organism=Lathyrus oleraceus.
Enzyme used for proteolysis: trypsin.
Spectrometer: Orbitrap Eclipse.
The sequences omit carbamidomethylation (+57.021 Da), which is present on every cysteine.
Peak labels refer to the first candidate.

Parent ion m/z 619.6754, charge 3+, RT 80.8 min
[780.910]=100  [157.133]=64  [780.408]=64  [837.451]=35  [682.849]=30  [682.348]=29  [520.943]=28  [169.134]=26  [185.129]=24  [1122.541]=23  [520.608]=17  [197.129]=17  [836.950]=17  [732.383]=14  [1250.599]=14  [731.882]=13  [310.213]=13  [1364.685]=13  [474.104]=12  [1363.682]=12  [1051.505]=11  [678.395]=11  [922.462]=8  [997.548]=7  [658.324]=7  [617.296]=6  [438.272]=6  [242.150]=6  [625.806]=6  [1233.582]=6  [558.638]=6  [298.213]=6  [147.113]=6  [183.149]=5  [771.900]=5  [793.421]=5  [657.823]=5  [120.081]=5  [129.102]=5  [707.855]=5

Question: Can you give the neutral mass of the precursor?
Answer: 1856.004 Da [(m/z − 1.00728) × 3].

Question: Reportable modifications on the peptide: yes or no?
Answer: No modification to report.

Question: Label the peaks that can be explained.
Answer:
147.113: y1 +K
197.129: y3^2 +FV
678.395: y5 +ER
793.421: y6 +D
922.462: y7 +E
1051.505: y8 +E
1122.541: y9 +A
1250.599: y10 +Q
625.806: y10^2
1363.682: y11 +L
682.348: y11^2
731.882: y12^2 +V
780.408: y13^2 +P
520.608: y13^3
836.950: y14^2 +L
185.129: b2 +AI
298.213: b3 +L
129.102: y1-H2O
1233.582: y10-NH3
617.296: y10-NH3^2
771.900: y13-NH3^2
157.133: a2
242.150: int(LQ)
310.213: int(LPV)
438.272: int(PVLQ)
120.081: immonium F
520.943: y13^3+i
682.849: y11^2+i
732.383: y12^2+i
780.910: y13^2+i
1364.685: y11+i

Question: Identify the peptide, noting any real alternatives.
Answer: AILPVLQAEEDERFVK (0.99)